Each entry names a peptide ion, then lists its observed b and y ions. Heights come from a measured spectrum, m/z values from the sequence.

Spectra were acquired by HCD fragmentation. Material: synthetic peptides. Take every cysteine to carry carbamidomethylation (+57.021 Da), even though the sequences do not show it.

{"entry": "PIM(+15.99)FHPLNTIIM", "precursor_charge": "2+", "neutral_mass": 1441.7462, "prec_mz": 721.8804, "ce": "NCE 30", "mass": [150.058, 211.144, 263.142, 358.180, 370.183, 376.226, 426.725, 483.747, 505.248, 534.271, 590.813, 591.317, 642.307, 852.444, 966.487, 1067.534, 1180.618, 1293.702], "h": [132, 217, 433, 84, 24, 24, 96, 325, 48, 999, 120, 60, 313, 96, 108, 265, 241, 36], "label": ["y1+", "b2+", "y2+", "b3+", "b6++", "y3+", "b7++", "b8++", "b4+", "b9++", "b10++", "y5+", "b5+", "b7+", "b8+", "b9+", "b10+", "b11+"]}

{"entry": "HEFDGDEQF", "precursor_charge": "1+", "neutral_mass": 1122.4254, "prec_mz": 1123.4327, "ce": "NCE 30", "mass": [267.109, 294.145, 414.177, 529.204, 701.253, 830.295, 958.354], "h": [999, 160, 230, 609, 719, 350, 529], "label": ["b2+", "y2+", "b3+", "b4+", "b6+", "b7+", "b8+"]}

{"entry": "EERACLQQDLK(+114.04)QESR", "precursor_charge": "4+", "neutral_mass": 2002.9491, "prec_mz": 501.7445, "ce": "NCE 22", "mass": [175.119, 259.092, 260.130, 262.151, 323.634, 373.191, 380.176, 381.199, 391.194, 415.878, 437.741, 444.206, 453.572, 495.254, 506.916, 508.235, 519.252, 559.283, 582.629, 622.290, 623.313, 625.643, 646.261, 679.855, 743.359, 759.345, 761.390, 874.474, 989.501], "h": [40, 20, 60, 230, 100, 100, 100, 310, 470, 120, 240, 140, 70, 669, 40, 50, 849, 999, 140, 90, 579, 90, 130, 280, 100, 110, 140, 30, 30], "label": ["y1+", "b2+", "y4++", "y2+", "b5++", "y8+++", "b6++", "y5++", "y3+", "y9+++", "y6++", "b7++", "y10+++", "y7++", "y11+++", "b8++", "y4+", "y8++", "y13+++", "b10++", "y9++", "y14+++", "b5+", "y10++", "b11++", "b6+", "y5+", "y6+", "y7+"]}

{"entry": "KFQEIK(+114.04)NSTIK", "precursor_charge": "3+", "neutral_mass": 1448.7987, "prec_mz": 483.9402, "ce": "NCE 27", "mass": [147.113, 260.197, 267.140, 276.171, 281.663, 361.245, 402.732, 404.229, 444.751, 448.277, 501.772, 523.796, 533.272, 545.288, 562.320, 587.825, 595.812, 646.356, 652.354, 661.359, 804.457, 888.494, 917.541, 1046.584], "h": [420, 150, 30, 90, 10, 140, 290, 180, 120, 380, 30, 40, 519, 90, 999, 30, 30, 370, 30, 100, 290, 30, 30, 40], "label": ["y1+", "y2+", "b4++", "b2+", "y5++", "y3+", "y6++", "b3+", "b6++", "y4+", "b7++", "y8++", "b4+", "b8++", "y5+", "y9++", "b9++", "b5+", "b10++", "y10++", "y6+", "b6+", "y7+", "y8+"]}

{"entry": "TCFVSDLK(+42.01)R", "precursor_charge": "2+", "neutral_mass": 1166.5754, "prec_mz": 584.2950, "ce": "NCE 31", "mass": [175.119, 262.086, 345.224, 409.154, 458.309, 508.222, 533.771, 573.336, 660.367, 759.436, 906.504, 1066.535], "h": [60, 450, 30, 190, 150, 20, 20, 90, 649, 529, 999, 20], "label": ["y1+", "b2+", "y2+", "b3+", "y3+", "b4+", "y8++", "y4+", "y5+", "y6+", "y7+", "y8+"]}

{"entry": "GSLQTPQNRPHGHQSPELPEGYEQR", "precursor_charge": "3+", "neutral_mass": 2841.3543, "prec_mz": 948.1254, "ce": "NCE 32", "mass": [175.119, 258.145, 303.178, 386.203, 439.704, 487.251, 609.293, 652.305, 705.853, 769.882, 781.348, 785.368, 813.398, 861.925, 878.400, 926.446, 930.935, 982.506, 982.988, 991.484, 1008.985, 1066.007, 1096.036, 1120.527, 1130.036, 1178.562, 1216.618, 1217.580, 1229.086, 1270.599, 1273.640, 1293.116, 1304.612, 1410.698, 1432.670, 1626.751], "h": [62, 62, 172, 62, 16, 78, 16, 156, 109, 172, 47, 62, 125, 16, 421, 125, 78, 94, 78, 156, 47, 62, 31, 31, 31, 999, 94, 500, 312, 31, 62, 94, 265, 31, 78, 31], "label": ["y1+", "b3+", "y2+", "b4+", "y7++", "b5+", "y10++", "y5+", "b13++", "b14++", "y6+", "y13++", "b15++", "b16++", "y7+", "b17++", "y16++", "b9+", "b18++", "y8+", "y17++", "y18++", "b20++", "y9+", "y19++", "y20++", "b11+", "y10+", "y21++", "b23++", "b12+", "y22++", "y11+", "b13+", "y12+", "y14+"]}

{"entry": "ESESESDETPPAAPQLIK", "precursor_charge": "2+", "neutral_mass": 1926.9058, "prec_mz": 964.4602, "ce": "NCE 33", "mass": [147.113, 217.082, 260.197, 346.124, 373.281, 433.157, 467.790, 562.199, 598.392, 649.231, 669.429, 740.466, 764.258, 837.519, 934.572, 994.348, 1035.620, 1164.662, 1279.689, 1330.528, 1366.721], "h": [30, 100, 10, 60, 20, 60, 30, 10, 340, 30, 100, 30, 30, 100, 999, 10, 130, 50, 50, 10, 90], "label": ["y1+", "b2+", "y2+", "b3+", "y3+", "b4+", "y9++", "b5+", "y5+", "b6+", "y6+", "y7+", "b7+", "y8+", "y9+", "b9+", "y10+", "y11+", "y12+", "b13+", "y13+"]}

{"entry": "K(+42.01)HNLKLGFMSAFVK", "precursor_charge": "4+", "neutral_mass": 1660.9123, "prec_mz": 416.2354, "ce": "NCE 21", "mass": [147.113, 232.647, 246.181, 276.163, 332.200, 341.683, 388.742, 393.250, 400.218, 417.253, 464.287, 490.787, 551.319, 556.308, 599.824, 663.394, 682.359, 833.499, 980.568], "h": [90, 20, 90, 50, 50, 20, 40, 240, 20, 190, 270, 999, 689, 170, 80, 20, 60, 90, 50], "label": ["y1+", "y4++", "y2+", "y5++", "b5++", "y6++", "b6++", "y3+", "b10+++", "b7++", "y4+", "b8++", "y5+", "b9++", "b10++", "b5+", "y6+", "b7+", "b8+"]}

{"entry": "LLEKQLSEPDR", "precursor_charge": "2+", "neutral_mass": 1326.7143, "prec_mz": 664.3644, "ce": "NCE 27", "mass": [175.119, 227.175, 290.146, 356.218, 387.199, 484.313, 486.759, 516.241, 551.280, 603.273, 607.822, 612.372, 716.357, 725.456, 812.488, 844.416, 941.530, 972.511, 1101.553, 1153.610, 1214.638], "h": [320, 420, 10, 210, 619, 150, 559, 200, 799, 679, 420, 350, 739, 250, 70, 999, 220, 310, 420, 130, 20], "label": ["y1+", "b2+", "y2+", "b3+", "y3+", "b4+", "y8++", "y4+", "y9++", "y5+", "y10++", "b5+", "y6+", "b6+", "b7+", "y7+", "b8+", "y8+", "y9+", "b10+", "y10+"]}

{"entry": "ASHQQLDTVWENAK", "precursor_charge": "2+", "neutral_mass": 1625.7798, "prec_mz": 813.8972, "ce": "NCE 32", "mass": [147.113, 159.076, 218.150, 296.135, 332.193, 424.194, 441.209, 461.235, 481.733, 490.743, 552.253, 583.783, 602.304, 647.315, 648.304, 665.337, 666.333, 705.326, 734.863, 740.844, 746.383, 778.379, 780.363, 847.431, 881.411, 962.458, 980.480, 1075.542, 1166.559, 1203.600, 1295.601, 1331.659, 1409.644, 1468.718, 1480.682], "h": [739, 20, 450, 999, 789, 779, 210, 569, 30, 20, 579, 70, 20, 969, 290, 380, 120, 90, 669, 40, 180, 130, 270, 350, 210, 689, 350, 370, 120, 400, 90, 230, 30, 20, 30], "label": ["y1+", "b2+", "y2+", "b3+", "y3+", "b4+", "b8++", "y4+", "y8++", "b9++", "b5+", "b10++", "y10++", "y5+", "b11++", "b6+", "y11++", "b12++", "y12++", "b13++", "y6+", "y13++", "b7+", "y7+", "b8+", "y8+", "b9+", "y9+", "b10+", "y10+", "b11+", "y11+", "b12+", "y12+", "b13+"]}

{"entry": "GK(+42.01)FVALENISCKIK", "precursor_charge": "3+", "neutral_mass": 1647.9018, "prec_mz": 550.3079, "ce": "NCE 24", "mass": [228.134, 318.181, 375.203, 552.808, 588.326, 635.354, 637.860, 711.395, 748.439, 787.435, 862.482, 991.524, 1175.645], "h": [200, 20, 60, 40, 150, 50, 260, 999, 20, 20, 30, 20, 20], "label": ["b2+", "y5++", "b3+", "y9++", "y10++", "y5+", "y11++", "y12++", "y6+", "b7+", "y7+", "y8+", "y10+"]}